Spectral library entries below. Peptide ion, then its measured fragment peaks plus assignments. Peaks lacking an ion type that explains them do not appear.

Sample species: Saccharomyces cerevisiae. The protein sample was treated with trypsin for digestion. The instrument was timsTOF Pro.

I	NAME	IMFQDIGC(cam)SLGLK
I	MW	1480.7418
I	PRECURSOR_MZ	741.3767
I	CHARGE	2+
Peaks
217.136; 11 "a2"
245.131; 5 "b2"
276.136; 9 "internal FQ"
317.219; 10 "y3"
364.204; 5 "a3"
391.163; 23 "internal FQD"
392.203; 9 "b3"
430.301; 7 "y4"
504.242; 10 "internal FQDI"
517.332; 11 "y5"
520.258; 13 "b4"
522.198; 7 "internal MFQD"
545.786; 4 "y10(2+)"
617.281; 4 "b5-H2O"
635.288; 18 "b5"
677.362; 8 "y6"
734.380; 85 "y7"
805.396; 4 "b7"
847.474; 23 "y8"
962.493; 33 "y9"
1090.561; 5 "y10"
1220.601; 22 "y11-NH3"
1237.622; 76 "y11"
1368.657; 27 "y12"
1481.742; 100 "precursor"
ID confidence: very strong, 99%

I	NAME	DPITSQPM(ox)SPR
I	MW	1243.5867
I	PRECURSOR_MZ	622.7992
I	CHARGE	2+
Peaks
359.201; 11 "y3"
409.208; 7 "b4-H2O"
427.223; 10 "b4"
496.242; 4 "b5-H2O"
508.247; 3 "y9-NH3(2+)"
514.244; 9 "b5"
516.760; 2 "y9(2+)"
556.781; 2 "y10-NH3(2+)"
565.285; 6 "y10(2+)"
603.290; 34 "y5"
613.790; 4 "precursor-H2O(2+)"
625.288; 2 "b6-NH3"
642.306; 6 "b6"
667.351; 1 "y6-CH4SO"
714.330; 2 "y6-NH3"
731.347; 13 "y6"
754.381; 8 "y7-CH4SO"
818.384; 9 "y7"
855.425; 7 "y8-CH4SO"
902.415; 2 "y8-NH3"
919.423; 22 "y8"
1032.513; 2 "y9"
1244.592; 100 "precursor"
ID confidence: very strong, 99%

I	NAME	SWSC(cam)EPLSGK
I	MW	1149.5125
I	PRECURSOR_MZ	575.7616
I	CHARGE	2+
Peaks
246.123; 24 "a2"
274.118; 10 "b2"
291.166; 10 "y3"
361.151; 5 "b3"
377.112; 4 "internal SC(cam)E"
387.133; 2 "internal C(cam)EP"
395.697; 3 "y7(2+)"
404.247; 4 "y4"
439.207; 3 "y8(2+)"
474.164; 2 "internal SC(cam)EP"
483.286; 2 "y5-H2O"
501.300; 37 "y5"
503.170; 5 "b4-H2O"
523.735; 11 "y9-NH3(2+)"
532.248; 7 "y9(2+)"
566.759; 8 "precursor-H2O(2+)"
567.253; 9 "precursor-NH3(2+)"
612.337; 3 "y6-H2O"
630.345; 19 "y6"
650.228; 10 "b5"
790.371; 23 "y7"
859.399; 2 "y8-H2O"
877.404; 100 "y8"
ID confidence: very strong, 99%

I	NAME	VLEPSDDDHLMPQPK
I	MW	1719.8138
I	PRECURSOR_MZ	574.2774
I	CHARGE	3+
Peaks
244.164; 3 "y2"
382.189; 3 "internal HLM"
460.542; 4 "y12(3+)"
469.273; 10 "y4"
540.762; 9 "y9(2+)"
598.276; 5 "y10(2+)"
600.313; 16 "y5"
667.228; 2 "internal PSDDDH"
681.307; 6 "y12-H2O(2+)"
713.404; 2 "y6"
746.310; 5 "y13-NH3(2+)"
850.451; 3 "y7"
1264.551; 4 "y11-H2O"
1282.565; 21 "y11"
1362.606; 6 "y12-NH3"
1379.623; 100 "y12"
1490.655; 39 "y13-H2O"
1621.740; 17 "y14"
ID confidence: very strong, 99%

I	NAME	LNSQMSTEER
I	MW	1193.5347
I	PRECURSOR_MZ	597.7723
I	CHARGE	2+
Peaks
216.099; 6 "internal SQ"
298.138; 6 "b3-NH3"
433.203; 8 "y3"
443.228; 7 "b4"
532.223; 4 "y9-H2O(2+)"
534.248; 16 "y4"
541.231; 22 "y9(2+)"
574.263; 9 "b5"
603.270; 7 "y5-H2O"
621.282; 90 "y5"
643.283; 6 "b6-H2O"
752.322; 64 "y6"
880.373; 19 "y7"
967.407; 42 "y8"
1194.538; 100 "precursor"
ID confidence: very strong, 99%